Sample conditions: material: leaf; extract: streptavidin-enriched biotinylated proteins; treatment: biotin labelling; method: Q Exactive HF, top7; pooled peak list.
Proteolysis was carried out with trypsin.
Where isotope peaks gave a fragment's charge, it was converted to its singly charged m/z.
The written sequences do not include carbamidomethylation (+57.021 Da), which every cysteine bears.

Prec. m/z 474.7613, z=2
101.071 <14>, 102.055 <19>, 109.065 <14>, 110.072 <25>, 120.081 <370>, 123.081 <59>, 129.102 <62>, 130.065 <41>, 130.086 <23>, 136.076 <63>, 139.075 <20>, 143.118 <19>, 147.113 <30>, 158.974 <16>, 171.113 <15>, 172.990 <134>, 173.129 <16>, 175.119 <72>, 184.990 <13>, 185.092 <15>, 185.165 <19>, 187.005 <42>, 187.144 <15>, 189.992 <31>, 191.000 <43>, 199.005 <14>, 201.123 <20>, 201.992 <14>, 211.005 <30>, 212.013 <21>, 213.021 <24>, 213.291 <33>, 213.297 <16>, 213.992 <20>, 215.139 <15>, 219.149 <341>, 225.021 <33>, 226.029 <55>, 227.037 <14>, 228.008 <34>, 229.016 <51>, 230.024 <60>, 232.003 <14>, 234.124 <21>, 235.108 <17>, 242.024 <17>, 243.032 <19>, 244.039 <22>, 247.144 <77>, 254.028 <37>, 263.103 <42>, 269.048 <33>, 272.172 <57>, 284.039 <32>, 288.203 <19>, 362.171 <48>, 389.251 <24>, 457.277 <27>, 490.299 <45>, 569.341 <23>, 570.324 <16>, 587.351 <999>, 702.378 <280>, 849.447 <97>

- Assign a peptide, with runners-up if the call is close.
  #1 VFDPTLTR (0.99)

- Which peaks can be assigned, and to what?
  120.081	Imm-F
175.119	y1
187.144	int. TL-28
215.139	int. TL
219.149	a2
235.108	int. FD-28
247.144	b2
263.103	int. FD
362.171	b3
389.251	y3
490.299	y4
569.341	y5-18
570.324	y5-17
587.351	y5
702.378	y6
849.447	y7

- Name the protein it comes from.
  non-specific serine/threonine protein kinase (LOC104250174, A0A1U7Z0Z6, Nicotiana sylvestris), residues 17 to 24; number of other genes with the same peptide: 2.